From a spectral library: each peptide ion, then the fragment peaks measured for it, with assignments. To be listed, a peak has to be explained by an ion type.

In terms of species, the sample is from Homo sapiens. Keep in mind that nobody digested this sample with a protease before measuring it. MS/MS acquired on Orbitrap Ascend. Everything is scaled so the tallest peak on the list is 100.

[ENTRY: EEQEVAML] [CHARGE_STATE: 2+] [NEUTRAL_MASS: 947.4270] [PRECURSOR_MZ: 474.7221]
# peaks
Masse 132.102, Int. 89 = y1
Masse 175.090, Int. 26 = int AM-CO
Masse 203.085, Int. 9 = int AM
Masse 229.118, Int. 8 = int EV
Masse 231.097, Int. 8 = a2
Masse 240.098, Int. 28 = int EQ-H2O
Masse 241.082, Int. 45 = b2-H2O
Masse 258.109, Int. 63 = int EQ
Masse 259.093, Int. 20 = b2
Masse 263.143, Int. 71 = y2
Masse 300.156, Int. 10 = int EVA
Masse 339.166, Int. 11 = int QEV-H2O
Masse 357.177, Int. 36 = int QEV
Masse 369.141, Int. 87 = b3-H2O
Masse 387.151, Int. 33 = b3
Masse 428.214, Int. 10 = int QEVA
Masse 486.220, Int. 8 = int EQEV
Masse 498.183, Int. 100 = b4-H2O
Masse 516.194, Int. 52 = b4
Masse 597.252, Int. 52 = b5-H2O
Masse 615.263, Int. 55 = b5
Masse 658.305, Int. 13 = a6
Masse 668.289, Int. 28 = b6-H2O
Masse 669.278, Int. 19 = b6-NH3
Masse 686.299, Int. 90 = b6
Masse 817.341, Int. 11 = b7
END
Match confidence: 0.99

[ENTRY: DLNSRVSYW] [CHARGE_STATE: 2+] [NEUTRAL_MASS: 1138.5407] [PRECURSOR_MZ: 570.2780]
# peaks
Masse 136.076, Int. 61 = immonium Y
Masse 159.092, Int. 16 = immonium W
Masse 201.124, Int. 65 = a2
Masse 205.097, Int. 30 = y1
Masse 229.118, Int. 13 = b2
Masse 368.161, Int. 18 = y2
Masse 685.368, Int. 12 = b6
Masse 772.398, Int. 19 = b7
Masse 797.394, Int. 19 = y6
Masse 894.409, Int. 22 = y7-NH3
Masse 911.435, Int. 100 = y7
Masse 935.457, Int. 70 = b8
END
Match confidence: 0.99

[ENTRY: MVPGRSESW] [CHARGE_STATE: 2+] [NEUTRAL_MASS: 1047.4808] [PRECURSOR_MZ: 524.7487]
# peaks
Masse 159.092, Int. 2 = immonium W
Masse 203.121, Int. 17 = a2
Masse 205.097, Int. 2 = y1
Masse 231.116, Int. 2 = b2
Masse 292.129, Int. 1 = y2
Masse 527.258, Int. 3 = int PGRSE
Masse 614.290, Int. 4 = int PGRSES
Masse 721.327, Int. 4 = y6
Masse 800.370, Int. 3 = y7-H2O
Masse 818.380, Int. 100 = y7
END
Match confidence: 0.99

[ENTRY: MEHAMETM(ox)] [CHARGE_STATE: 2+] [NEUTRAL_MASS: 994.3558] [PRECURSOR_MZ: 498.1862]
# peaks
Masse 110.071, Int. 17 = immonium H
Masse 166.053, Int. 100 = y1
Masse 181.109, Int. 4 = int HA-CO
Masse 203.103, Int. 7 = y2-CH4SO
Masse 209.104, Int. 15 = int HA
Masse 233.096, Int. 4 = a2
Masse 249.092, Int. 3 = y2-H2O
Masse 261.091, Int. 6 = b2
Masse 267.100, Int. 51 = y2
Masse 338.147, Int. 9 = int EHA
Masse 378.135, Int. 4 = y3-H2O
Masse 380.140, Int. 6 = b3-H2O
Masse 398.149, Int. 51 = b3
Masse 441.192, Int. 5 = a4
Masse 466.188, Int. 6 = prec-CH4SO 2+
Masse 469.186, Int. 69 = b4
Masse 489.181, Int. 11 = prec-H2O 2+
Masse 572.234, Int. 11 = a5
Masse 600.227, Int. 44 = b5
Masse 701.275, Int. 10 = a6
Masse 729.270, Int. 66 = b6
Masse 802.320, Int. 6 = a7
Masse 812.310, Int. 42 = b7-H2O
Masse 830.320, Int. 39 = b7
Masse 995.365, Int. 10 = prec
END
Match confidence: 0.99

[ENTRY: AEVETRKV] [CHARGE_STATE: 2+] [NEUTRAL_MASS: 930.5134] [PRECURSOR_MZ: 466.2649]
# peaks
Masse 173.092, Int. 29 = a2
Masse 201.087, Int. 21 = b2
Masse 201.124, Int. 4 = int EV-CO
Masse 229.119, Int. 2 = int EV
Masse 246.182, Int. 2 = y2
Masse 300.156, Int. 3 = b3
Masse 386.252, Int. 2 = int TRK
Masse 402.283, Int. 2 = y3
Masse 486.268, Int. 1 = int VETR
Masse 503.331, Int. 25 = y4
Masse 515.294, Int. 4 = int ETRK
Masse 614.363, Int. 13 = y5-H2O
Masse 632.373, Int. 52 = y5
Masse 686.351, Int. 2 = b6
Masse 713.431, Int. 4 = y6-H2O
Masse 714.417, Int. 2 = y6-NH3
Masse 731.442, Int. 100 = y6
Masse 814.441, Int. 1 = b7
Masse 842.474, Int. 20 = y7-H2O
Masse 860.486, Int. 14 = y7
Masse 931.521, Int. 66 = prec
END
Match confidence: 0.99